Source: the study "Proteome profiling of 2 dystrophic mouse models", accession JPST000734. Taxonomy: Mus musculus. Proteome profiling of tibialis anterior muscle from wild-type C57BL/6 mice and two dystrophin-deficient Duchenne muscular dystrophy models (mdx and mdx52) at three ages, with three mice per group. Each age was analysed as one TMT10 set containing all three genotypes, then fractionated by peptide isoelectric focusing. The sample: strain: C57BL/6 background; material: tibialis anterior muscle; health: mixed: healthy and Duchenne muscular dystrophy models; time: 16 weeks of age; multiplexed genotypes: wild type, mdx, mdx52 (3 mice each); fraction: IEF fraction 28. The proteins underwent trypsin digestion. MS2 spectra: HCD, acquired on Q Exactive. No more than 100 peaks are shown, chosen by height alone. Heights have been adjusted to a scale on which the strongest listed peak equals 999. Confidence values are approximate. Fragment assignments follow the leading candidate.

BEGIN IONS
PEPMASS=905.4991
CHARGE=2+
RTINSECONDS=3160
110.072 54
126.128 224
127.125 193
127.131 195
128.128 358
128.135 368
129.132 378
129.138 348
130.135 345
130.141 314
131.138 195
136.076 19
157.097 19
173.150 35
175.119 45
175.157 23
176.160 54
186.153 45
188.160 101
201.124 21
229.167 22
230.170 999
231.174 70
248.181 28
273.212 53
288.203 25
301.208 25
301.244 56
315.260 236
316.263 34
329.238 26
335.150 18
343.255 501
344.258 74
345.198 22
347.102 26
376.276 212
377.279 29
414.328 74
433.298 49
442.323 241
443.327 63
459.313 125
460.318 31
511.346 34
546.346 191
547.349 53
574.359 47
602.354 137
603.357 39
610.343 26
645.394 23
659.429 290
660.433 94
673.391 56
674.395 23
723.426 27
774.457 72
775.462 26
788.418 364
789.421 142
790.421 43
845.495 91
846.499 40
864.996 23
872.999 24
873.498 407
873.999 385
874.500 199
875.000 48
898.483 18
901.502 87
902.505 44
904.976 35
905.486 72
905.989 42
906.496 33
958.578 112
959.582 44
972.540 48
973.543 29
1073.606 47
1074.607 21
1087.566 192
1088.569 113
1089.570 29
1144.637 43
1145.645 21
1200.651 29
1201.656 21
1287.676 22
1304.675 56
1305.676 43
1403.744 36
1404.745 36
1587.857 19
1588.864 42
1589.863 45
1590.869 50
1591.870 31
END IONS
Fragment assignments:
y1 +K(+229.16): 376.276
y3 +SM(+15.99): 610.343
y4 +I: 723.426
b1 +(+229.16)-L: 343.255
b2 +V: 442.323
b3 +C(+57.02): 602.354
b4 +A: 673.391
b5 +D: 788.418
b6 +I: 901.502
b7 +A: 972.540
b8 +D: 1087.566
b9 +I: 1200.651
b10 +S: 1287.676
y2-CH4SO: 459.313
y3-CH4SO: 546.346
y4-CH4SO: 659.429
y5-CH4SO: 774.457
y6-CH4SO: 845.495
y7-CH4SO: 958.578
y8-CH4SO: 1073.606
y9-CH4SO: 1144.637
y10-CH4SO: 1304.675
y11-CH4SO: 1403.744
a1: 315.260
a2: 414.328
a3: 574.359
a4: 645.394
precursor-CH4SO²⁺: 873.498
int C(+57.02)AD: 347.102
whole tag: 230.170
reporter: 126.128
reporter: 127.125
reporter: 127.131
reporter: 128.128
reporter: 128.135
reporter: 129.132
reporter: 129.138
reporter: 130.135
reporter: 130.141
reporter: 131.138
whole tag 13C: 231.174
a1 13C: 316.263
b1 13C: 344.258
y1 13C: 377.279
b2 13C: 443.327
y2-CH4SO 13C: 460.318
y3-CH4SO 13C: 547.349
b3 13C: 603.357
y4-CH4SO 13C: 660.433
b4 13C: 674.395
y5-CH4SO 13C: 775.462
b5 13C: 789.421
b5 13C2: 790.421
y6-CH4SO 13C: 846.499
precursor-CH4SO²⁺ 13C: 873.999
precursor-CH4SO²⁺ 13C2: 874.500
precursor-CH4SO²⁺ 13C3: 875.000
b6 13C: 902.505
y7-CH4SO 13C: 959.582
b7 13C: 973.543
y8-CH4SO 13C: 1074.607
b8 13C: 1088.569
b8 13C2: 1089.570
y9-CH4SO 13C: 1145.645
b9 13C: 1201.656
y10-CH4SO 13C: 1305.676
y11-CH4SO 13C: 1404.745
First choice: (+229.16)-LVC(+57.02)ADIADISM(+15.99)K(+229.16) [0.99]
Mods: a TMT 6/10/11-plex tag on the N-terminus, carbamidomethylation on C3, oxidation on M11 and a TMT 6/10/11-plex tag on K12 | Molecular formula: C72[13C]8H138N16[15N]2O24S2 | Theoretical neutral mass: 1808.9782 Da | Bond coverage: 11 of 11 | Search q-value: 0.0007 | Taxon: Mus musculus | Measured neutral mass: 1808.984 Da | Stretches of unproven order: none